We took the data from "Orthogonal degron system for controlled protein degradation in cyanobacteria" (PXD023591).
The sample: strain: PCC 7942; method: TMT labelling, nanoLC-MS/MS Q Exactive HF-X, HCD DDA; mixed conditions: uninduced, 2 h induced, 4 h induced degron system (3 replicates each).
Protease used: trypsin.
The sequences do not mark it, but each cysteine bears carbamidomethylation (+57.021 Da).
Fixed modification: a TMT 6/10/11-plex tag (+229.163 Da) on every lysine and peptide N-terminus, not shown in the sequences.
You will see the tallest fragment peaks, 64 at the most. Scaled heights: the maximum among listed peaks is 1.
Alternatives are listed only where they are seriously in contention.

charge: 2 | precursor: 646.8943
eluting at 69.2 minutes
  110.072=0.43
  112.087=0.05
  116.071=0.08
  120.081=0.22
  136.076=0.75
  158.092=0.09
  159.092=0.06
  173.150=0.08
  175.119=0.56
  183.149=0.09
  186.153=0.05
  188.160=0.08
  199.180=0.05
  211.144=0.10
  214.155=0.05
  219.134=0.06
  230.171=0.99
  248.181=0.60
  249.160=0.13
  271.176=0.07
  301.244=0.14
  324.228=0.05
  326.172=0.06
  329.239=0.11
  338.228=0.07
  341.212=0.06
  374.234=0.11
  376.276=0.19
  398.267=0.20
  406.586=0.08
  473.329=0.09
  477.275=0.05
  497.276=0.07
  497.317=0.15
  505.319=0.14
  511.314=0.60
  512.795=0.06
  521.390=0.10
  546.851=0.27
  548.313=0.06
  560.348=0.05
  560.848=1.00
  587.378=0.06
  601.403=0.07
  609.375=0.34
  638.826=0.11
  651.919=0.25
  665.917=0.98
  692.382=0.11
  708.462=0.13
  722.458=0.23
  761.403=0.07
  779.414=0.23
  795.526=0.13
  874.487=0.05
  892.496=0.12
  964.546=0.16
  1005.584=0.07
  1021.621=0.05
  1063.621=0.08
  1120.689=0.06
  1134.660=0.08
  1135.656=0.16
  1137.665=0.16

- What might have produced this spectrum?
  VFSESILLR
Confidence in the match: 99%

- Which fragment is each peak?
    112.087 Imm-R-NH3
  120.081 Imm-F
  158.092 y1-NH3
  175.119 y1
  230.171 cleaved tag
  271.176 y2-NH3
  301.244 a1
  329.239 b1
  601.403 y5
  692.382 b4
  761.403 b5-H2O
  779.414 b5
  874.487 b6-H2O
  892.496 b6
  964.546 y8
  1005.584 b7

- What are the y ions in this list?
  y1, y5 and y8.